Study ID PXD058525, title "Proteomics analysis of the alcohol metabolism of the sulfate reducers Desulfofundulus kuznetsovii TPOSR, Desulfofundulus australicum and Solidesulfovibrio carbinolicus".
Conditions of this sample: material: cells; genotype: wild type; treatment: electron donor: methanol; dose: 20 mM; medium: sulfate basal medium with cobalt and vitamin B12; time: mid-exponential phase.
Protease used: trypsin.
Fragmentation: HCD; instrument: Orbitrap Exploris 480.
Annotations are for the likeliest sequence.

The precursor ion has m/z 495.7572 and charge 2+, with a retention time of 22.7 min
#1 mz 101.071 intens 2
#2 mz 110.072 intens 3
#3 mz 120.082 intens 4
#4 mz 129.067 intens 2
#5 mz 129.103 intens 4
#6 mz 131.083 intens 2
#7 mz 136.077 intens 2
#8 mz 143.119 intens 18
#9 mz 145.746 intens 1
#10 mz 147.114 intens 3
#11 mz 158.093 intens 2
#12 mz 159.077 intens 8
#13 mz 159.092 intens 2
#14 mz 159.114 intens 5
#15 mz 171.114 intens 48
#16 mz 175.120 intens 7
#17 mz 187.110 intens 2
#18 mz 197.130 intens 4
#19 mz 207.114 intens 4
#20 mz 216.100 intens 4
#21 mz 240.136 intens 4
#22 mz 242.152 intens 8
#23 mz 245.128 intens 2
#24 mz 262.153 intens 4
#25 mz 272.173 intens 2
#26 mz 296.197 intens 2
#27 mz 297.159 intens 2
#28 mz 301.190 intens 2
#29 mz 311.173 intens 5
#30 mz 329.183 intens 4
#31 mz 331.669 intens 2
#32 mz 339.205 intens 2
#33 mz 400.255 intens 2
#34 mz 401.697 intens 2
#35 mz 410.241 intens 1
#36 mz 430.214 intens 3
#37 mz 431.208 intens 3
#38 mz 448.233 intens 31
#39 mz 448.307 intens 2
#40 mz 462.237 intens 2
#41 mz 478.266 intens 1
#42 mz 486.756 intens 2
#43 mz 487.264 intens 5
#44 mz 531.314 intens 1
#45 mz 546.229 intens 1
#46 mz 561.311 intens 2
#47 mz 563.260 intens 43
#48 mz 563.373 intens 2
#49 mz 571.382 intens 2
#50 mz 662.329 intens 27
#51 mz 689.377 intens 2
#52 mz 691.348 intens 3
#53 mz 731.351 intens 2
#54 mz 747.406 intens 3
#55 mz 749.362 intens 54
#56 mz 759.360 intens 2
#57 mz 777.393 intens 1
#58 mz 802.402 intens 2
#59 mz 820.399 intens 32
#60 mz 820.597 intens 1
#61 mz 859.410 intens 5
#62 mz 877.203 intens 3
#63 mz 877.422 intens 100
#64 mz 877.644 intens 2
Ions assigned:
175.120: y1
262.153: y2
448.233: y3
563.260: y4
662.329: y5
331.669: y5++
749.362: y6
820.399: y7
877.422: y8
171.114: b2
242.152: b3
329.183: b4
158.093: y1-NH3
245.128: y2-NH3
431.208: y3-NH3
546.229: y4-NH3
731.351: y6-H2O
401.697: y7-H2O++
859.410: y8-H2O
311.173: b4-H2O
410.241: b5-H2O
143.119: a2
301.190: a4
486.756: precursor-H2O++
101.071: int. GA-CO
129.067: int. GA
131.083: int. AS-CO
159.077: int. AS
159.114: int. SV-CO
187.110: int. SV
216.100: int. GAS
159.092: imm(W)
Peptide: LGASVDWSR
Certainty: 0.99
Also possible: nothing close
Modified residues: none; Calculated monoisotopic mass: 989.4930 Da; Backbone bonds with an ion: 8 of 8; From protein: Valine--tRNA ligase (valS, A0A4P6HFE9); Location: 136-144; Precursor neutral mass: 989.500 Da; Residues whose order the peaks leave open: none